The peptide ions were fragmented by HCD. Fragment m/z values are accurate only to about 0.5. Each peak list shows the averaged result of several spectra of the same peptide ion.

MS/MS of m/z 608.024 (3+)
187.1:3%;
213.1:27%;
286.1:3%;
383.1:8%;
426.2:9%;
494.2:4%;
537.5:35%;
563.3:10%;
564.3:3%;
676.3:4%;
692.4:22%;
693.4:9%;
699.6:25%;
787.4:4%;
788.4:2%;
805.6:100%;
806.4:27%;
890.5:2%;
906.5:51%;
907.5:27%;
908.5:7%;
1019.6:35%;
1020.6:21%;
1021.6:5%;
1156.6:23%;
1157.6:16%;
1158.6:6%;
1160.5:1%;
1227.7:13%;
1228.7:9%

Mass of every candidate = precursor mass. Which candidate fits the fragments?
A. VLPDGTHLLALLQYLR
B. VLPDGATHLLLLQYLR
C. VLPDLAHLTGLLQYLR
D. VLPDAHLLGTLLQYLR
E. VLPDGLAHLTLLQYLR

The answer is E. Match counts for b and y ions: 4 for A, 4 for B, 4 for C, 5 for D and 8 for E.

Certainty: firm, 99%
Matched peaks:
- 805.6: y14^2+
- 906.5: y7
- 1019.6: y8
- 537.5: y14^3+
- 907.5: y7 isotope
- 213.1: b2
- 699.6: y12^2+
- 1156.6: y9
- 692.4: y5
- 1020.6: y8 isotope
- 1157.6: y9 isotope
- 1227.7: y10
- 1228.7: y10 isotope
- 693.4: y5 isotope
- 787.4: y6-H2O